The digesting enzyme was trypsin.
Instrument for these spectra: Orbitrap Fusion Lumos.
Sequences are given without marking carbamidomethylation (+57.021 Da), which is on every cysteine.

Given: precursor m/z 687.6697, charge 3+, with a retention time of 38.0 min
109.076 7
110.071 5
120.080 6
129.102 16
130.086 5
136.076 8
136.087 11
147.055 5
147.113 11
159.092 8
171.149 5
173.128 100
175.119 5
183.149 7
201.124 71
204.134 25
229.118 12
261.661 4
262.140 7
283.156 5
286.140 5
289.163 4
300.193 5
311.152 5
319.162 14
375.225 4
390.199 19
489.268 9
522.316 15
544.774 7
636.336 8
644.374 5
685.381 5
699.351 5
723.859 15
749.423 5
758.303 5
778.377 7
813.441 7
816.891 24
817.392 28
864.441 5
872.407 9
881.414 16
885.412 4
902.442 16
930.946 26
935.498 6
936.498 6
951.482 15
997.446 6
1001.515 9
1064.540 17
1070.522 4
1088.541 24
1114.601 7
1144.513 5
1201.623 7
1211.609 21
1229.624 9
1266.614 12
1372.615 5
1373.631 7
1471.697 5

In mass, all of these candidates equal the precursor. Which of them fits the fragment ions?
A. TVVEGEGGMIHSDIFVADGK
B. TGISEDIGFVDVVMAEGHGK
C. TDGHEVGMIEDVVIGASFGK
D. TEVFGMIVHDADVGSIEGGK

A.

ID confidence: very high
Ion assignments: 110.071 -> immonium H, 120.080 -> immonium F, 129.102 -> y1-H2O+, 130.086 -> y1-NH3+, 147.113 -> y1+, 173.128 -> a2+, 201.124 -> b2+, 204.134 -> y2+, 229.118 -> VE internal, 286.140 -> VEG internal, 300.193 -> b3+, 319.162 -> y3+, 390.199 -> y4+, 489.268 -> y5+, 544.774 -> y10++, 636.336 -> y6+, 723.859 -> y14++, 749.423 -> y7+, 816.891 -> y16++, 817.392 -> y16++ M+1, 864.441 -> y8+, 872.407 -> y17-H2O++, 881.414 -> y17++, 930.946 -> y18++, 951.482 -> y9+, 1070.522 -> y10-H2O+, 1088.541 -> y10+, 1201.623 -> y11+